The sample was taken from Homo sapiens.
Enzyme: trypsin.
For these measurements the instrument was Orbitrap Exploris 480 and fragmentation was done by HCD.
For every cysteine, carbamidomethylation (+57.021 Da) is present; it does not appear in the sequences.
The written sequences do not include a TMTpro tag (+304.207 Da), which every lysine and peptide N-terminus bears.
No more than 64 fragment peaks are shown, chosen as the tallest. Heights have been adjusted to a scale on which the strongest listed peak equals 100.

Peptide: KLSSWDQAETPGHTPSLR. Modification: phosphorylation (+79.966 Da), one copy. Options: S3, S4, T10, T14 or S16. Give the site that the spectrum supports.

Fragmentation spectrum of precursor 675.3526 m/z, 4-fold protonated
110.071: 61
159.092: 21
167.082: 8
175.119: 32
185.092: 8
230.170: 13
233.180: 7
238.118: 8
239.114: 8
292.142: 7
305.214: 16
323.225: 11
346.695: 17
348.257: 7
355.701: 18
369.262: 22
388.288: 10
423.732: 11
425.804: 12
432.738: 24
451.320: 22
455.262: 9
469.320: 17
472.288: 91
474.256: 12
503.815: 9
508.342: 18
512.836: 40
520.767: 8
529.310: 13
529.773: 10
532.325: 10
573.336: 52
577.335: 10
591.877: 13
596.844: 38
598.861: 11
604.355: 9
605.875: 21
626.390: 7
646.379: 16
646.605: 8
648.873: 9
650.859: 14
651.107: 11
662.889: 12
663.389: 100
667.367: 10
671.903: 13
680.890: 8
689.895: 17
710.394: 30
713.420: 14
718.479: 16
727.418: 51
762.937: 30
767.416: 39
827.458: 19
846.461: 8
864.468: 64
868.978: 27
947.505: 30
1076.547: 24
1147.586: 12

When tested against y5 at 573.336, y7 at 767.416 and y8 at 864.468, the placement at T10 holds and the placement at T14 does not. The evidence from b4++ at 512.836, b6++ at 663.389 and b7++ at 727.418 fits T10 and not S4. Placement on T10 fits y4 at 472.288, y5 at 573.336 and y8 at 864.468; placement on S16 does not. Position of the modification: T10. Written out: KLSSWDQAET[Phospho]PGHTPSLR.

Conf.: 0.99
Annotation:
| m/z | ion |
|---|---|
| 175.119 | y1 |
| 472.288 | y4 |
| 573.336 | y5 |
| 710.394 | y6 |
| 355.701 | y6++ |
| 767.416 | y7 |
| 864.468 | y8 |
| 432.738 | y8++ |
| 369.262 | b1++ |
| 425.804 | b2++ |
| 469.320 | b3++ |
| 512.836 | b4++ |
| 605.875 | b5++ |
| 663.389 | b6++ |
| 727.418 | b7++ |
| 762.937 | b8++ |
| 827.458 | b9++ |
| 455.262 | y4-NH3 |
| 346.695 | y6-H2O++ |
| 846.461 | y8-H2O |
| 423.732 | y8-H2O++ |
| 947.505 | y9-H3PO4 |
| 474.256 | y9-H3PO4++ |
| 1076.547 | y10-H3PO4 |
| 1147.586 | y11-H3PO4 |
| 868.978 | b10-H3PO4++ |
| 650.859 | precursor-H3PO4++++ |
| 167.082 | PS-H2O internal |
| 185.092 | PS internal |
| 239.114 | HT internal |
| 292.142 | PGH internal |
| 110.071 | imm(H) |
| 159.092 | imm(W) |
| 305.214 | whole tag |
| 651.107 | precursor-H3PO4++++ isotope |